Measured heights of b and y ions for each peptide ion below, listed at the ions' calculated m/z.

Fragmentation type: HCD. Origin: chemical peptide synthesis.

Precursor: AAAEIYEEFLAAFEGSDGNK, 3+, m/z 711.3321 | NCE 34
143.081: 34 <b(2)> | 147.113: 18 <y(1)> | 214.119: 21 <b(3)> | 261.156: 14 <y(2)> | 318.177: 38 <y(3)> | 343.161: 27 <b(4)> | 427.188: 9 <y(8)²⁺> | 433.204: 17 <y(4)> |
456.245: 17 <b(5)> | 520.236: 17 <y(5)> | 577.258: 100 <y(6)> | 619.309: 8 <b(6)> | 706.300: 55 <y(7)> | 748.351: 13 <b(7)> | 853.369: 72 <y(8)> | 877.394: 30 <b(8)> |
924.406: 58 <y(9)> | 995.443: 50 <y(10)> | 995.457: 50 <y(18)²⁺> | 1024.462: 27 <b(9)> | 1108.527: 15 <y(11)> | 1137.546: 11 <b(10)> | 1255.595: 6 <y(12)>

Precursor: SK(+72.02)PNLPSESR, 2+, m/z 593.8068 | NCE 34
175.119: 5 <y(1)> | 262.151: 5 <y(2)> | 288.155: 15 <b(2)> | 385.208: 1 <b(3)> | 391.194: 1 <y(3)> | 450.233: 9 <y(8)²⁺> | 478.226: 2 <y(4)> | 499.251: 1 <b(4)> |
550.291: 1 <y(9)²⁺> | 575.278: 28 <y(5)> | 612.335: 1 <b(5)> | 688.362: 7 <y(6)> | 802.405: 7 <y(7)> | 899.458: 100 <y(8)>

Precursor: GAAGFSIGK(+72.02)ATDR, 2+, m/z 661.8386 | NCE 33
129.066: 13 <b(2)> | 175.119: 34 <y(1)> | 200.103: 10 <b(3)> | 257.124: 11 <b(4)> | 290.146: 4 <y(2)> | 360.188: 5 <y(6)²⁺> | 391.194: 6 <y(3)> | 404.193: 5 <b(5)> |
416.730: 3 <y(7)²⁺> | 460.246: 1 <y(8)²⁺> | 462.231: 20 <y(4)> | 491.225: 3 <b(6)> | 604.309: 1 <b(7)> | 661.330: 10 <b(8)> | 719.368: 100 <y(6)> | 832.452: 40 <y(7)> |
861.446: 1 <b(9)> | 919.484: 91 <y(8)> | 932.484: 2 <b(10)> | 1066.553: 19 <y(9)> | 1123.574: 25 <y(10)> | 1194.611: 6 <y(11)>

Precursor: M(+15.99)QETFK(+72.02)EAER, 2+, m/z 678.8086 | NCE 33
175.119: 66 <y(1)> | 276.101: 29 <b(2)> | 304.162: 9 <y(2)> | 352.682: 3 <y(5)²⁺> | 375.199: 24 <y(3)> | 405.144: 22 <b(3)> | 426.217: 2 <y(6)²⁺> | 504.241: 41 <y(4)> |
506.192: 5 <b(4)> | 704.357: 50 <y(5)> | 851.426: 51 <y(6)> | 952.473: 100 <y(7)> | 1081.516: 90 <y(8)> | 1209.575: 14 <y(9)>

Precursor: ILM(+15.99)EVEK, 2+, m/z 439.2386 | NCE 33
147.113: 63 <y(1)> | 227.175: 27 <b(2)> | 276.155: 24 <y(2)> | 374.211: 21 <b(3)> | 375.224: 36 <y(3)> | 382.697: 14 <y(6)²⁺> | 503.253: 5 <b(4)> | 504.266: 32 <y(4)> |
651.302: 100 <y(5)> | 764.386: 93 <y(6)>

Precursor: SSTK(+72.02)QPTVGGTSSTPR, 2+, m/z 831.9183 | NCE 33
175.071: 2 <b(2)> | 175.119: 2 <y(1)> | 272.172: 4 <y(2)> | 431.225: 2 <y(9)²⁺> | 460.251: 1 <y(4)> | 476.235: 5 <b(4)> | 530.275: 1 <y(11)²⁺> | 547.283: 1 <y(5)> |
604.294: 3 <b(5)> | 648.331: 1 <y(6)> | 705.353: 4 <y(7)> | 762.374: 23 <y(8)> | 861.442: 5 <y(9)> | 962.490: 5 <y(10)> | 1015.505: 4 <b(10)> | 1059.543: 100 <y(11)> |
1187.601: 15 <y(12)> | 1387.718: 1 <y(13)>

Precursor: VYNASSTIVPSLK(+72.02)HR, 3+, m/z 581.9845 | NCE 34
175.119: 16 <y(1)> | 263.139: 9 <b(2)> | 312.178: 2 <y(2)> | 377.182: 6 <b(3)> | 405.235: 18 <y(6)²⁺> | 448.219: 3 <b(4)> | 454.769: 4 <y(7)²⁺> | 512.294: 7 <y(3)> |
535.251: 2 <b(5)> | 625.378: 3 <y(4)> | 712.410: 10 <y(5)> | 809.463: 100 <y(6)> | 908.531: 23 <y(7)> | 1021.615: 9 <y(8)> | 1122.663: 5 <y(9)> | 1209.695: 8 <y(10)> |
1296.727: 3 <y(11)>

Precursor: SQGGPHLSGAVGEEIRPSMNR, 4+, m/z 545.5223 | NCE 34
175.119: 8 <y(1)> | 216.098: 23 <b(2)> | 273.119: 2 <b(3)> | 282.630: 1 <b(6)²⁺> | 289.162: 1 <y(2)> | 302.647: 1 <y(5)²⁺> | 380.698: 2 <y(6)²⁺> | 420.202: 1 <y(3)> |
437.240: 21 <y(7)²⁺> | 446.717: 1 <b(10)²⁺> | 501.761: 11 <y(8)²⁺> | 507.234: 1 <y(4)> | 564.253: 3 <b(6)> | 566.282: 5 <y(9)²⁺> | 584.965: 5 <y(16)³⁺> | 589.283: 1 <b(13)²⁺> |
594.793: 46 <y(10)²⁺> | 604.287: 13 <y(5)> | 617.316: 6 <y(17)³⁺> | 636.323: 5 <y(18)³⁺> | 644.327: 15 <y(11)²⁺> | 655.330: 61 <y(19)³⁺> | 677.337: 4 <b(7)> | 679.846: 6 <y(12)²⁺> |
698.017: 1 <y(20)³⁺> | 708.357: 31 <y(13)²⁺> | 710.347: 1 <b(15)²⁺> | 751.873: 100 <y(14)²⁺> | 764.369: 1 <b(8)> | 808.415: 52 <y(15)²⁺> | 821.390: 1 <b(9)> | 873.472: 1 <y(7)> |
876.944: 15 <y(16)²⁺> | 892.427: 5 <b(10)> | 925.471: 1 <y(17)²⁺> | 1131.557: 1 <y(9)> | 1188.579: 1 <y(10)>

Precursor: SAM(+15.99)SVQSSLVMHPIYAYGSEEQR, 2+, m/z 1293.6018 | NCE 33
175.119: 7 <y(1)> | 303.178: 16 <y(2)> | 306.112: 9 <b(3)> | 705.316: 11 <y(6)> | 868.380: 7 <y(7)> | 939.417: 14 <y(8)> | 1006.487: 7 <b(10)> | 1102.480: 17 <y(9)> |
1215.564: 6 <y(10)> | 1312.617: 100 <y(11)> | 1449.676: 36 <y(12)> | 1580.716: 29 <y(13)> | 1679.785: 14 <y(14)> | 1792.869: 4 <y(15)> | 1879.901: 4 <y(16)>

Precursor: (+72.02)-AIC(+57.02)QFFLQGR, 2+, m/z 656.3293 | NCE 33
175.119: 100 <y(1)> | 232.140: 80 <y(2)> | 257.150: 36 <b(2)> | 360.199: 59 <y(3)> | 417.180: 37 <b(3)> | 473.283: 56 <y(4)> | 620.352: 74 <y(5)> | 767.420: 74 <y(6)> |
895.478: 36 <y(7)>

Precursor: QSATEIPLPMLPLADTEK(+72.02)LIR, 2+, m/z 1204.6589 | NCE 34
175.119: 25 <y(1)> | 287.135: 13 <b(3)> | 517.225: 11 <b(5)> | 831.493: 28 <y(6)> | 1117.603: 17 <b(20)²⁺> | 1227.694: 60 <y(10)> | 1340.778: 12 <y(11)> | 1568.872: 50 <y(13)> |
1577.824: 22 <b(15)> | 1779.008: 100 <y(15)>

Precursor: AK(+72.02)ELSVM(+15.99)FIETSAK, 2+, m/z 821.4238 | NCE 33
147.113: 96 <y(1)> | 218.150: 64 <y(2)> | 272.160: 51 <b(2)> | 305.182: 78 <y(3)> | 406.230: 100 <y(4)> | 535.272: 34 <y(5)> | 795.425: 80 <y(7)>

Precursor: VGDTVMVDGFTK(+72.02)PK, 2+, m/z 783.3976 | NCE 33
147.113: 100 <y(1)> | 157.097: 75 <b(2)> | 244.166: 97 <y(2)> | 272.124: 13 <b(3)> | 444.282: 12 <y(3)> | 482.261: 10 <y(8)²⁺> | 545.329: 87 <y(4)> | 692.398: 77 <y(5)>